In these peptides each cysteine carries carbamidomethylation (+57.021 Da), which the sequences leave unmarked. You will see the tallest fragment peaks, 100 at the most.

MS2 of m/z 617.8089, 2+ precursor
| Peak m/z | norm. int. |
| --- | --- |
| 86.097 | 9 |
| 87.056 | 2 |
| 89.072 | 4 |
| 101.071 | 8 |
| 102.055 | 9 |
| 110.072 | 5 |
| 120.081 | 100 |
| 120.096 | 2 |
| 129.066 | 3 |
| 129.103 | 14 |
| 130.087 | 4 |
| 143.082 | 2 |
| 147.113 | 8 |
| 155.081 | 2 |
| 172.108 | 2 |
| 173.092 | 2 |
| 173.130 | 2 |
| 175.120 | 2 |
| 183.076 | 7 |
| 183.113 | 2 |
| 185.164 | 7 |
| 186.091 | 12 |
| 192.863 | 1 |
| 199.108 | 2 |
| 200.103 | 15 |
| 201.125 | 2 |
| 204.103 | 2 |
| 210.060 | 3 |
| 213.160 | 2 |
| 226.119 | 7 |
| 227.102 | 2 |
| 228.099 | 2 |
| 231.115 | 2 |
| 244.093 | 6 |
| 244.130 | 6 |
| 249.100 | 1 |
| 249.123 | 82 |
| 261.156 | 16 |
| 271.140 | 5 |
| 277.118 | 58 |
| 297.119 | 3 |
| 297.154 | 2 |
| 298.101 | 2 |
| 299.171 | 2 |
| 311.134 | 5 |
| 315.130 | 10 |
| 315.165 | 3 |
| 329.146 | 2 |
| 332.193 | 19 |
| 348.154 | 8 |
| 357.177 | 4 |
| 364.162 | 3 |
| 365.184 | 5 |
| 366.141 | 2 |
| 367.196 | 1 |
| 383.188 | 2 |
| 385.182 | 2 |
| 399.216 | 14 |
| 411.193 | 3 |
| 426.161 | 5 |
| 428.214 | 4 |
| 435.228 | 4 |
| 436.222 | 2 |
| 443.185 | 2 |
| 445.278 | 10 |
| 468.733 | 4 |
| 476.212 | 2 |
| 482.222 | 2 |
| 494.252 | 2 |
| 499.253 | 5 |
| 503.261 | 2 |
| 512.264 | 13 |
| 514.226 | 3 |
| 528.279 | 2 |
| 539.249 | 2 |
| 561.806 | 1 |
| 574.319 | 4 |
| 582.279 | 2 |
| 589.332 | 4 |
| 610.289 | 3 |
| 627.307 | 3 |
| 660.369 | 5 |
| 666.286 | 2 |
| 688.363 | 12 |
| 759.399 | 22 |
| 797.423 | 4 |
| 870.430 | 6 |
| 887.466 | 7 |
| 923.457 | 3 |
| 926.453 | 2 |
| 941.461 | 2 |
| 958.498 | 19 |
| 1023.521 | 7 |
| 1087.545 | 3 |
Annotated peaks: 147.113 is y1, 261.156 is y2, 332.193 is y3, 445.278 is y4, 574.319 is y5, 688.363 is y6, 759.399 is y7, 887.466 is y8, 958.498 is y9, 1087.545 is y10, 277.118 is b2, 348.154 is b3, 476.212 is b4, 129.103 is y1-H2O, 130.087 is y1-NH3, 244.130 is y2-NH3, 315.165 is y3-NH3, 870.430 is y8-NH3, 435.228 is y8-H2O++, 941.461 is y9-NH3, 249.123 is a2, 172.108 is internal AQ-CO, 200.103 is internal AQ, 244.093 is internal NE, 271.140 is internal AQA, 297.119 is internal ANE-H2O, 299.171 is internal LAN, 311.134 is internal EAQ-H2O, 315.130 is internal ANE, 329.146 is internal EAQ, 357.177 is internal NEL, 385.182 is internal AQAN, 428.214 is internal ANEL, 86.097 is imm. L/I, 87.056 is imm. N, 101.071 is imm. Q, 102.055 is imm. E, 120.081 is imm. F
Suggested sequence: FEAQANELANK (confident, 99%)
PTMs: none | Formula: C53H83N15O19 | Monoisotopic mass: 1233.5990 Da | Mass error: +3.5 ppm | Share of listed intensity explained: 72% | Bond coverage: 10 of 10 | From protein: Paramyosin (unc-15, P10567) | Neutral mass: 1233.603 Da | Residues whose order the peaks leave open: none
Likely also present: LVPEHAAELTR (2+), giving 175.120 is y1, 213.160 is b2, 589.332 is y5, 660.369 is y6, 797.423 is y7, 1023.521 is y9

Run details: The study's record names Caenorhabditis elegans and Homo sapiens. The digest was prepared with trypsin. MS instrument: Q Exactive HF | fragmentation: HCD.